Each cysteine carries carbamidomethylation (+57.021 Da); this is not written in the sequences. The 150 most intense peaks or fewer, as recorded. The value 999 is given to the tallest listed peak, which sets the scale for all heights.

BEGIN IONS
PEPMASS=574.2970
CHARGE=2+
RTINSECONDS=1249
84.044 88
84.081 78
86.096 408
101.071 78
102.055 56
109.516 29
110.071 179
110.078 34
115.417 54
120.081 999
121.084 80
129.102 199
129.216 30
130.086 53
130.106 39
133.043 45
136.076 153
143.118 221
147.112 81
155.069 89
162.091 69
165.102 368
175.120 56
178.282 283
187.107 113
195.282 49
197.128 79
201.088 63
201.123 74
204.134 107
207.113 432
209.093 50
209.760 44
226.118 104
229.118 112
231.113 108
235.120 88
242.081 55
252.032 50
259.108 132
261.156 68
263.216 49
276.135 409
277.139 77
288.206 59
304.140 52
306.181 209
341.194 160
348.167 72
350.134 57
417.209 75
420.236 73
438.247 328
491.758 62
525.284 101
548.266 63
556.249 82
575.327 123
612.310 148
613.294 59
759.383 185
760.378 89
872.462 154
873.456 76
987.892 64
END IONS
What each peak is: 84.04 (imm Q-17), 84.08 (imm K-17), 86.10 (imm L/I), 101.07 (imm Q), 110.07 (imm H), 120.08 (imm F), 121.08 (imm F isotope), 129.10 (y(1)-18), 130.09 (y(1)-17), 130.11 (y(1)-18 isotope), 147.11 (y(1)), 187.11 (y(2)-17), 204.13 (y(2)), 235.12 (int(PH)), 259.11 (b(2)-17), 276.14 (b(2)), 277.14 (b(2) isotope), 341.19 (y(3)), 420.24 (y(4)-18), 438.25 (y(4)), 491.76 (y(9)-18^2), 525.28 (y(5)), 612.31 (y(6)), 759.38 (y(7)), 872.46 (y(8))
Top candidate: FQLFSSPHGK (confidence 0.99)
Monoisotopic mass: 1146.5822 Da; Error: -2.4 ppm; Protein match: Serotransferrin (TF, P02787); Organism: Homo sapiens; Observed mass: 1146.579 Da; Cleavage: one end was not made by the enzyme; Residues the ladder does not order: F1-Q2

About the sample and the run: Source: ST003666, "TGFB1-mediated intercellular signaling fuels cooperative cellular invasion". The specimen is from Homo sapiens. Sample conditions: material: conditioned medium; strain: follower subpopulation. The proteins had been digested by trypsin. The instrument was Thermo Orbitrap Fusion Lumos Tribrid, and the fragmentation method was HCD.